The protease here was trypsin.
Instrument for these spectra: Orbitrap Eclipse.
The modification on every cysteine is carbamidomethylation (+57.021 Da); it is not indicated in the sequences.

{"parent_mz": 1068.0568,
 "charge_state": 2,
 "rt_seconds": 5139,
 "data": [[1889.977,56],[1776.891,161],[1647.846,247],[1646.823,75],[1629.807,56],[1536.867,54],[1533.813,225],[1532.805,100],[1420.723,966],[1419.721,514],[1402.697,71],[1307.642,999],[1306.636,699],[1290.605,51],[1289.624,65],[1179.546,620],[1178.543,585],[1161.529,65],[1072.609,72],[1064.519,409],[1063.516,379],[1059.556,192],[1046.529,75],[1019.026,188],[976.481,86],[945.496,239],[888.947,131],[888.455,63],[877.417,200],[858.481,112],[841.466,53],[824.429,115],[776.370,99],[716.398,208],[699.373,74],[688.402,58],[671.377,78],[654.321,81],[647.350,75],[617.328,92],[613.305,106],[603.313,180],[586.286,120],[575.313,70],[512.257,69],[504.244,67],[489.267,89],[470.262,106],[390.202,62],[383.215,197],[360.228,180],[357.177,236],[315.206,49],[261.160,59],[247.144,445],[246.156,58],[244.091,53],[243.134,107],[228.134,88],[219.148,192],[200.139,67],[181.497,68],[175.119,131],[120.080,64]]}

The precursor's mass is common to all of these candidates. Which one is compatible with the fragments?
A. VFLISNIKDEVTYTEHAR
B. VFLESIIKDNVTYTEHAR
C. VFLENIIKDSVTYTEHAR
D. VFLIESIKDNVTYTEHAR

Option: C; peptide: VFLENIIKDSVTYTEHAR.

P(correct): 99%
Peak annotations: 1307.642 -> y(11) iso1 | 1306.636 -> y(11) | 1179.546 -> y(10) iso1 | 1178.543 -> y(10) | 1419.721 -> y(12) | 247.144 -> b(2) | 1064.519 -> y(9) iso1 | 1063.516 -> y(9) | 357.177 -> int(LEN) | 716.398 -> b(6) | 877.417 -> y(7) | 383.215 -> y(3) | 219.148 -> a(2) | 603.313 -> b(5) | 360.228 -> b(3) | 175.119 -> y(1) | 586.286 -> b(5)-NH3 | 243.134 -> int(LE) | 470.262 -> int(LENI) | 613.305 -> y(5) | 1532.805 -> y(13) | 776.370 -> y(6) | 489.267 -> b(4) | 228.134 -> int(NI) | 976.481 -> y(8) | 671.377 -> b(12)-H2O(2+) | 699.373 -> b(6)-NH3 | 1072.609 -> b(9) | 1402.697 -> y(12)-NH3 | 512.257 -> y(4) | 200.139 -> int(NI-CO) | 504.244 -> int(FLEN) | 120.080 -> imm F | 888.455 -> y(15)(2+) | 390.202 -> int(FLE) | 261.160 -> int(FL) | 688.402 -> a(6) | 246.156 -> y(2) | 1889.977 -> b(16) | 1629.807 -> y(14)-NH3 | 244.091 -> int(EN)